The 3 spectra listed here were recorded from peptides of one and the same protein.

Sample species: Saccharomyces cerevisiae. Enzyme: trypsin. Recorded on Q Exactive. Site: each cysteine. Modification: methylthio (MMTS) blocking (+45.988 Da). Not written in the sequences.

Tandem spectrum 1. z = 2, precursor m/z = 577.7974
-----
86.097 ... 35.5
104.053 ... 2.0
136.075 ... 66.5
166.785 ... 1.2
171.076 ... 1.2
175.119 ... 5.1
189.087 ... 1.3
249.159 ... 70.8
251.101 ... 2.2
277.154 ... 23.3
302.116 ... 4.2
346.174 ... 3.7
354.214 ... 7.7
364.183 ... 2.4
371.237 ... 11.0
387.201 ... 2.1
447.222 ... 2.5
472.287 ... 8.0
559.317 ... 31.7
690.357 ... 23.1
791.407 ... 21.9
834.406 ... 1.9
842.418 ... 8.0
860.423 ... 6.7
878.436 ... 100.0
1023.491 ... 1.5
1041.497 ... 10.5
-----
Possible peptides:
  LYSTMSTPVR	very strong, 99%
Peaks accounted for: 175.119 -> y1+, 371.237 -> y3+, 472.287 -> y4+, 559.317 -> y5+, 690.357 -> y6+, 791.407 -> y7+, 878.436 -> y8+, 1041.497 -> y9+, 277.154 -> b2+, 364.183 -> b3+, 354.214 -> y3-NH3+, 387.201 -> y7-H2O++, 860.423 -> y8-H2O+, 1023.491 -> y9-H2O+, 346.174 -> b3-H2O+, 447.222 -> b4-H2O+, 249.159 -> a2+, 171.076 -> int(ST-H2O), 189.087 -> int(ST), 251.101 -> int(YS), 86.097 -> L/I immonium, 104.053 -> M immonium, 136.075 -> Y immonium

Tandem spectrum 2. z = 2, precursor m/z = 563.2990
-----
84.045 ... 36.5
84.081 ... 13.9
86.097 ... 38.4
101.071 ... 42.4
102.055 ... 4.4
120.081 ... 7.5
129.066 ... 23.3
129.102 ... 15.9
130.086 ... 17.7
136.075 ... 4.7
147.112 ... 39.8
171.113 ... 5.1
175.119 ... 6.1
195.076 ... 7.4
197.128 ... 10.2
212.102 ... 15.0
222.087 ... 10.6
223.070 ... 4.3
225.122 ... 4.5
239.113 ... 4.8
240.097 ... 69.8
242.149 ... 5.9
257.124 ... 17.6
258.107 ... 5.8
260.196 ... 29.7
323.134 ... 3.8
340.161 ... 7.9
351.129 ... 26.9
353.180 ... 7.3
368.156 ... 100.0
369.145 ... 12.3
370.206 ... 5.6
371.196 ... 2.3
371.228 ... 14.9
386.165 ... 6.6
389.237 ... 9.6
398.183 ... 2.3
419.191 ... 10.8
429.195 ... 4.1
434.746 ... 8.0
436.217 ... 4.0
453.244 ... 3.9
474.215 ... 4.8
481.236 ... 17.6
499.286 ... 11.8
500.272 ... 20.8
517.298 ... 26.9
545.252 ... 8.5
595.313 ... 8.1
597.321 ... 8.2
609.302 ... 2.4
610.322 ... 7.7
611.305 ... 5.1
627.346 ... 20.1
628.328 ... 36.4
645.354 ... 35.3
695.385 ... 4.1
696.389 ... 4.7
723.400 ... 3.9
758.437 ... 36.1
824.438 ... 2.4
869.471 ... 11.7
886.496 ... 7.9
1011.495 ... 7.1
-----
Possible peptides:
  (pyro)-QQQLQQELK	very strong, 99%
Peaks accounted for: 147.112 -> y1+, 260.196 -> y2+, 389.237 -> y3+, 517.298 -> y4+, 645.354 -> y5+, 758.437 -> y6+, 886.496 -> y7+, 240.097 -> b2+, 368.156 -> b3+, 481.236 -> b4+, 609.302 -> b5+, 129.102 -> y1-H2O+, 130.086 -> y1-NH3+, 371.228 -> y3-H2O+, 499.286 -> y4-H2O+, 500.272 -> y4-NH3+, 627.346 -> y5-H2O+, 628.328 -> y5-NH3+, 869.471 -> y7-NH3+, 434.746 -> y7-H2O++, 222.087 -> b2-H2O+, 223.070 -> b2-NH3+, 351.129 -> b3-NH3+, 84.045 -> a1+, 212.102 -> a2+, 340.161 -> a3+, 453.244 -> a4+, 242.149 -> int(QL), 257.124 -> int(QQ), 258.107 -> int(QE), 370.206 -> int(QQL), 386.165 -> int(QQE), 84.081 -> K-NH3 immonium, 86.097 -> L/I immonium, 101.071 -> Q immonium, 102.055 -> E immonium

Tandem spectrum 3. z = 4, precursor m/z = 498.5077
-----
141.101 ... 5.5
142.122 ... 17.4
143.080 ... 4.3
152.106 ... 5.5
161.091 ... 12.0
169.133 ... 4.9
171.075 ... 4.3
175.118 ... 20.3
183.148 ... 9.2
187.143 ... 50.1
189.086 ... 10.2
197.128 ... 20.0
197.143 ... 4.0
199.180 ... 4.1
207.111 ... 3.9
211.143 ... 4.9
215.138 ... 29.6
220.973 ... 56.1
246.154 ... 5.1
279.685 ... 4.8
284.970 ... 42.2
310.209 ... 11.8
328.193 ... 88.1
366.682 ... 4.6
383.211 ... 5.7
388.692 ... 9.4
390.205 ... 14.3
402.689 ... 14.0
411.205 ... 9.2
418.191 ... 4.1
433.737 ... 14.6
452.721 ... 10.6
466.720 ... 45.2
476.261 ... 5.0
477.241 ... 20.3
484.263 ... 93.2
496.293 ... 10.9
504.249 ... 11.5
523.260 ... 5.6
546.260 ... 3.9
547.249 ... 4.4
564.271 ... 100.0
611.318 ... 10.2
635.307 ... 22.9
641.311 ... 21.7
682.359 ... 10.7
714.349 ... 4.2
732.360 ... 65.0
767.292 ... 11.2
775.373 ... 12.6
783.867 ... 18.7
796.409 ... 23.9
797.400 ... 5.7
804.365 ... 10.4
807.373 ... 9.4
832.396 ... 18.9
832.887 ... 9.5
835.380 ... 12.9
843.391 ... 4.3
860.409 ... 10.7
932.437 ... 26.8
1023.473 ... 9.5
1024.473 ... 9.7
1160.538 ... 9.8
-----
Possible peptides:
  LTIPPTAHHYQPASSSQR	very strong, 99%
Peaks accounted for: 175.118 -> y1+, 390.205 -> y3+, 477.241 -> y4+, 564.271 -> y5+, 635.307 -> y6+, 732.360 -> y7+, 366.682 -> y7++, 860.409 -> y8+, 1023.473 -> y9+, 1160.538 -> y10+, 783.867 -> y14++, 832.396 -> y15++, 215.138 -> b2+, 546.260 -> y5-H2O+, 547.249 -> y5-NH3+, 714.349 -> y7-H2O+, 843.391 -> y8-NH3+, 197.128 -> b2-H2O+, 310.209 -> b3-H2O+, 187.143 -> a2+, 641.311 -> int(PPTAHH), 1024.473 -> y9+ iso1

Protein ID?
Protein LDB19 (LDB19, Q12502).

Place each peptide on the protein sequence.
QQQLQQELK (455-463), LYSTMSTPVR (704-713), LTIPPTAHHYQPASSSQR (750-767).

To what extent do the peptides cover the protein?
They account for 37 of the protein's 818 residues (5%).